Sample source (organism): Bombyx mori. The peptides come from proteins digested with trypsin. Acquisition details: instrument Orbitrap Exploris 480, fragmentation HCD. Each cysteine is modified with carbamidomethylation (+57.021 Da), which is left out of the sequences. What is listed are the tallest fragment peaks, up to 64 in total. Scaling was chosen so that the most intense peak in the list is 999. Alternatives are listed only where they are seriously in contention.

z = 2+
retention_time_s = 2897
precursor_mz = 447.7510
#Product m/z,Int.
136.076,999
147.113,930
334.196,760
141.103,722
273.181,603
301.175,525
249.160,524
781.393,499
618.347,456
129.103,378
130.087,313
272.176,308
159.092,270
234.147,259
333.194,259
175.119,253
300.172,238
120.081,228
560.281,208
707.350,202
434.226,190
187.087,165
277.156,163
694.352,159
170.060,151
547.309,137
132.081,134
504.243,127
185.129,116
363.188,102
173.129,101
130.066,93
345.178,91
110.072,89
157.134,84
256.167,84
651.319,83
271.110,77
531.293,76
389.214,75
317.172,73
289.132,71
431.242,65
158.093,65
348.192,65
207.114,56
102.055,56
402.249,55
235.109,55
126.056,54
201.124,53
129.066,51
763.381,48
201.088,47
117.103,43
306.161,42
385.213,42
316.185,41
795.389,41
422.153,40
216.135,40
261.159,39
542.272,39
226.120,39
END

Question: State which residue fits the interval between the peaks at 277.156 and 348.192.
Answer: Taking the difference yields 71.036, in agreement with alanine (A), residue mass 71.037.

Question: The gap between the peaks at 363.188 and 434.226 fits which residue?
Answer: The spacing of 71.038 matches alanine (A), whose residue mass is 71.037.

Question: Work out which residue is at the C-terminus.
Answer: The residue is lysine (K).

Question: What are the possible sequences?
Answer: LYALAESK
Conf.: firm

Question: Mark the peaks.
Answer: 102.055 imm. E; 129.103 y1-H2O; 130.087 y1-NH3; 136.076 imm. Y; 147.113 y1; 216.135 y2-H2O; 234.147 y2; 249.160 a2; 256.167 int. ALA; 277.156 b2; 345.178 y3-H2O; 348.192 b3; 363.188 y3; 434.226 y4; 547.309 y5; 618.347 y6

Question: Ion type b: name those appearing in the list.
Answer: b2 and b3.

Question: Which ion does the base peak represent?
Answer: m/z 136.076 is identified as imm. Y, representing the immonium ion of tyrosine.

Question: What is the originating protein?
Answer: Tripeptidyl-peptidase 2 (A0A8R1WFF1), residues 1229 to 1236 (other genes whose proteins hold it: 1).